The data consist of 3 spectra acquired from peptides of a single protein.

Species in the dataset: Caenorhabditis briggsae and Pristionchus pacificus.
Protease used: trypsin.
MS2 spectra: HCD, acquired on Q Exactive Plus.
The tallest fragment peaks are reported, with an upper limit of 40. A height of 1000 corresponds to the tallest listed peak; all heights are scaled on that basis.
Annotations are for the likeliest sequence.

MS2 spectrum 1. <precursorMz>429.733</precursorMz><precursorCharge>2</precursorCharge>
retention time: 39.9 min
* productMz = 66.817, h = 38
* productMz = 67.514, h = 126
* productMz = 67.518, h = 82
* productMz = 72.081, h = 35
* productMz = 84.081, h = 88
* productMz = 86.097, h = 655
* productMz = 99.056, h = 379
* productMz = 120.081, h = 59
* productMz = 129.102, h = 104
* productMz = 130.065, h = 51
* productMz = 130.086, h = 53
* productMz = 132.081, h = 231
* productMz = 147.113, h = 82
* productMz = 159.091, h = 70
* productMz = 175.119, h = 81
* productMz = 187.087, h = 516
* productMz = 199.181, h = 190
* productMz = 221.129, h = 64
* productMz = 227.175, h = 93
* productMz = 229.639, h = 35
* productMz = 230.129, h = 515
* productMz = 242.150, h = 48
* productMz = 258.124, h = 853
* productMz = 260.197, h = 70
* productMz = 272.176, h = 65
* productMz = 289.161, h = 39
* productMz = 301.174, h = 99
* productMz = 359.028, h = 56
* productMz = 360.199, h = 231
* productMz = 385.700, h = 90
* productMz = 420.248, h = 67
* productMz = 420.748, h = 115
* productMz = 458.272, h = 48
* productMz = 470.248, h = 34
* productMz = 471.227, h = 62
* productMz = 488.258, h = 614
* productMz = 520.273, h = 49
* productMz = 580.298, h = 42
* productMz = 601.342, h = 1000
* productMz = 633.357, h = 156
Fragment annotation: imm. L/I at 86.097, imm. W at 159.091, y1 at 175.119, a2 at 230.129, IQ internal at 242.150, b2 at 258.124, y2 at 289.161, y5^2 at 301.174, y3 at 360.199, y6-NH3^2 at 385.700, y4-H2O at 470.248, y4-NH3 at 471.227, y4 at 488.258, y5 at 601.342
Best hit: AWIQANR
Assignment confidence: 99%
Alternative assignments: n/a

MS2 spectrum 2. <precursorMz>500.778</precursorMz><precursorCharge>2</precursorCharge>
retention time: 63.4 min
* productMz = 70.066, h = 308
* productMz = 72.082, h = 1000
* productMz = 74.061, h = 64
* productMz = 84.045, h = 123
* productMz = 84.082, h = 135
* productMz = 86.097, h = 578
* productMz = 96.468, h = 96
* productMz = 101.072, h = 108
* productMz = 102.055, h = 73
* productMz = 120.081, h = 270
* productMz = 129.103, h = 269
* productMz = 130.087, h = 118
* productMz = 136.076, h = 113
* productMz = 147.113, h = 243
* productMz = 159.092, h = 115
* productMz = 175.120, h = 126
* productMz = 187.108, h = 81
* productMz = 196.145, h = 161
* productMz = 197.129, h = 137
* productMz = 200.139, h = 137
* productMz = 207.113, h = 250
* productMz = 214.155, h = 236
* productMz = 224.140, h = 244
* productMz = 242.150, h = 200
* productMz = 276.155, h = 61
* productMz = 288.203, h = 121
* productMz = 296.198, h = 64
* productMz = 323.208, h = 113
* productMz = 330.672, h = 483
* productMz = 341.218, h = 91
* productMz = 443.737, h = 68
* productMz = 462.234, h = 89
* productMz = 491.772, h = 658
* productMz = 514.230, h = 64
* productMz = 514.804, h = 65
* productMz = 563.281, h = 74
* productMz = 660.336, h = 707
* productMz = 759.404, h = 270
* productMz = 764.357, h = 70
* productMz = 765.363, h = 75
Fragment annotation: imm. P at 70.066, imm. V at 72.082, imm. T at 74.061, imm. E-H2O at 84.045, imm. K-NH3 at 84.082, imm. L/I at 86.097, a1 at 101.072, imm. E at 102.055, y1-H2O at 129.103, y1-NH3 at 130.087, y1 at 147.113, imm. W at 159.092, VP internal at 197.129, a2 at 214.155, b2-H2O at 224.140, b2 at 242.150, y2 at 276.155, b3-H2O at 323.208, y5^2 at 330.672, b3 at 341.218, y3 at 462.234, precursor-H2O^2 at 491.772, PTWE internal at 514.230, y4 at 563.281, y5 at 660.336, y6 at 759.404
Best hit: QLVPTWEK
Assignment confidence: 99%
Alternative assignments: n/a

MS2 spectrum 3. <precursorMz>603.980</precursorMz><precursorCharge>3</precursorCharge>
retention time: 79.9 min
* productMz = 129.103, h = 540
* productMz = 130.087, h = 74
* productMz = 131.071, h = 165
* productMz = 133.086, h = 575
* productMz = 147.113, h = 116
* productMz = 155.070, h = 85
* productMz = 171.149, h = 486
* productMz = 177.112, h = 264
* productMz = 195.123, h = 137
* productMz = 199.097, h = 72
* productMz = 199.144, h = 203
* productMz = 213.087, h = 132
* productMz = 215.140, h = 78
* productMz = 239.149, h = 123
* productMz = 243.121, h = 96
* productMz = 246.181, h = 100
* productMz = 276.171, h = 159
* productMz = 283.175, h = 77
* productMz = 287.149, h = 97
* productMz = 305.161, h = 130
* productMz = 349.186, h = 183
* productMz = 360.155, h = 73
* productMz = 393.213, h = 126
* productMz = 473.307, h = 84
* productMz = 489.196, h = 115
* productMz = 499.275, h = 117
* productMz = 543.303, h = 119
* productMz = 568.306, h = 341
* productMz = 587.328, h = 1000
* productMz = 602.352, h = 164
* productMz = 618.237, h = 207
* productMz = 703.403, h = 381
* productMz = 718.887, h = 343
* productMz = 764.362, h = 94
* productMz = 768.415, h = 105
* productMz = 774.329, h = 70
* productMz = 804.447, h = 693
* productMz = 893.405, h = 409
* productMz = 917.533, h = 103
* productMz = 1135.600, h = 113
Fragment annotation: y1-H2O at 129.103, y1-NH3 at 130.087, y1 at 147.113, y2 at 246.181, b2 at 276.171, PDF internal at 360.155, y4 at 473.307, PDFE internal at 489.196, y5 at 602.352, y6 at 703.403, b6 at 764.362, y7 at 804.447, b7 at 893.405, y8 at 917.533
Best hit: FKPDFEEITTENIVK
Assignment confidence: 99%
Alternative assignments: n/a

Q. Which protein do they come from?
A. Protein disulfide-isomerase (WBGene00277819, A0A454Y1F8, Pristionchus pacificus).

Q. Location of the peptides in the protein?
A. AWIQANR (229-235), FKPDFEEITTENIVK (329-343), QLVPTWEK (404-411).

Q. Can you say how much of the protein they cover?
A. 6% coverage, from 30 of 491 residues.